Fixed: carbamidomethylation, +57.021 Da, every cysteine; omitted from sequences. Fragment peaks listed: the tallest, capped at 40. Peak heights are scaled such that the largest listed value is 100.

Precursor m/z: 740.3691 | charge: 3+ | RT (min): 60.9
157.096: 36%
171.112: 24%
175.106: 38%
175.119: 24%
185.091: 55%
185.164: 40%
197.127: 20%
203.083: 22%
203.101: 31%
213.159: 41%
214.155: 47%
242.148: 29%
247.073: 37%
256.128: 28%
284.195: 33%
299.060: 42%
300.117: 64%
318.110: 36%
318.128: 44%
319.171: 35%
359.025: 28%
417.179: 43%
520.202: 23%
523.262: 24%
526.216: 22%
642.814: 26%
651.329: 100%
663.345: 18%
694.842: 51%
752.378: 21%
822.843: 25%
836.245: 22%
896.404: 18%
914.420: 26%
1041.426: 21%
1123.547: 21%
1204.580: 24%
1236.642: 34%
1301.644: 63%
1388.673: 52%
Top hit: TTDMAVIVSPGQNEIEQMKK
Probability: 0.90
Could also be: none in contention
Precursor error: -5.4 ppm
Share of listed intensity explained: 62%
Backbone bonds with an ion: 7 of 19
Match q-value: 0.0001
Source protein: Type I restriction enzyme endonuclease subunit (NITMOv2_1464, A0A0K2GA96)
Protein positions: 596-615
Species: Nitrospira moscoviensis
Neutral mass: 2218.085 Da
Order not shown by the fragments: M4-A5, V6-V8, G11-I15, E16-K20
Interpreted peaks:
157.096: 36% <unassigned>
171.112: 24% <AV internal>
175.106: 38% <a2>
175.119: 24% <unassigned>
185.091: 55% <b2-H2O>
185.164: 40% <VI-CO internal>
197.127: 20% <unassigned>
203.083: 22% <MA internal>
203.101: 31% <b2>
213.159: 41% <VI internal>
214.155: 47% <unassigned>
242.148: 29% <unassigned>
247.073: 37% <DM internal>
256.128: 28% <unassigned>
284.195: 33% <AVI internal>
299.060: 42% <unassigned>
300.117: 64% <b3-H2O>
318.110: 36% <DMA internal>
318.128: 44% <b3>
319.171: 35% <unassigned>
359.025: 28% <unassigned>
417.179: 43% <DMAV internal>
520.202: 23% <b5>
523.262: 24% <unassigned>
526.216: 22% <unassigned>
642.814: 26% <y11-NH3++>
651.329: 100% <y11++>
663.345: 18% <y5>
694.842: 51% <y12++>
752.378: 21% <unassigned>
822.843: 25% <unassigned>
836.245: 22% <unassigned>
896.404: 18% <unassigned>
914.420: 26% <unassigned>
1041.426: 21% <unassigned>
1123.547: 21% <unassigned>
1204.580: 24% <y10>
1236.642: 34% <unassigned>
1301.644: 63% <y11>
1388.673: 52% <y12>

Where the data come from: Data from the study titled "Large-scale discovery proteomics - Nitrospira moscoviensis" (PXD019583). The sample was prepared from Nitrospira moscoviensis. Sample conditions: run type: fraction series; strain: M-1; genome: NZ_CP011801.1; material: cells; medium: NOB mineral salts medium with nitrite; setting: membrane bioreactor, steady state; extract: soluble protein fraction, high pH reversed-phase fractionated; fraction: high pH fraction 4. The proteins underwent trypsin digestion. MS used: Q Exactive.